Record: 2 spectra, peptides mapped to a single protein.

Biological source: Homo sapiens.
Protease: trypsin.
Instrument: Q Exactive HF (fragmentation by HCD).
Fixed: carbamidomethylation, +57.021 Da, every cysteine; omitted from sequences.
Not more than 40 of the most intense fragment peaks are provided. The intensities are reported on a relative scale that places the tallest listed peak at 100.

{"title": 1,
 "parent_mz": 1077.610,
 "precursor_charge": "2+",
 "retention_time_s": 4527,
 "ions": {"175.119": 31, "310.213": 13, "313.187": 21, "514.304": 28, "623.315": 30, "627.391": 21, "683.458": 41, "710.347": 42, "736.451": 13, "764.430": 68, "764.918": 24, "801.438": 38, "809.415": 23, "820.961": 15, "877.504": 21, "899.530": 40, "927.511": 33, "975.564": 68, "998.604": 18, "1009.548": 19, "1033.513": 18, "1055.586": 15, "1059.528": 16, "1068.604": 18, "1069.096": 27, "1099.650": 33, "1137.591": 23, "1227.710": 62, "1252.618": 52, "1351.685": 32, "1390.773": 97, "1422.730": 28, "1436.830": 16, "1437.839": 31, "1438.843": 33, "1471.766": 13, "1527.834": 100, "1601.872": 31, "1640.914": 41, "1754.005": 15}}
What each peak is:
1527.834	y13
1390.773	y12
975.564	y17++
1227.710	y11
1640.914	y14
683.458	y6
899.530	y8
1099.650	y10
927.511	b8
175.119	y1
514.304	b5
1069.096	precursor-NH3++
877.504	y15++
627.391	b6
1068.604	precursor-H2O++
998.604	y9
1754.005	y15
820.961	y14++
310.213	internal-PVL
1471.766	b13
Peptide call: GFPVLLHYQTVSEPAVIKR
Probability correct: 0.99

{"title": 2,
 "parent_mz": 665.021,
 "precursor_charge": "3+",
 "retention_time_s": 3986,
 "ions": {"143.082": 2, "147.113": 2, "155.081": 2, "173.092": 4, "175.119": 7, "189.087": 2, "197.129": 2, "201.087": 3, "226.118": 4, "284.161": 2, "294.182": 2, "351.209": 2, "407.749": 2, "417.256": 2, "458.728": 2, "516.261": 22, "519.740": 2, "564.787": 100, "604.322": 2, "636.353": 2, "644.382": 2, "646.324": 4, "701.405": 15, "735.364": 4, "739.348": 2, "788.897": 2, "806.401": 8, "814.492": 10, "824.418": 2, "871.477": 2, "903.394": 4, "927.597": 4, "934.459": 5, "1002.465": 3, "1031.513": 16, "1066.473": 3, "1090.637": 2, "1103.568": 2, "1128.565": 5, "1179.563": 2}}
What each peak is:
701.405	y6
814.492	y7
175.119	y1
903.394	b8
1066.473	b9
1002.465	b9-CH4SO
644.382	y5
1179.563	b10
1090.637	y9
284.161	b3-H2O
417.256	y3
788.897	b14++
189.087	b2
407.749	y7++
351.209	y6++
Peptide call: STLM[Oxidation]GHM[Oxidation]LYLLGNINKR
Probability correct: 0.99

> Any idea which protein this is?
HBS1-like protein (HBS1L, Q9Y450).

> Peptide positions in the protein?
STLMGHMLYLLGNINKR (274-290), GFPVLLHYQTVSEPAVIKR (597-615).

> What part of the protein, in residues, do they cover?
Sequence coverage: 36/684 residues, 5%.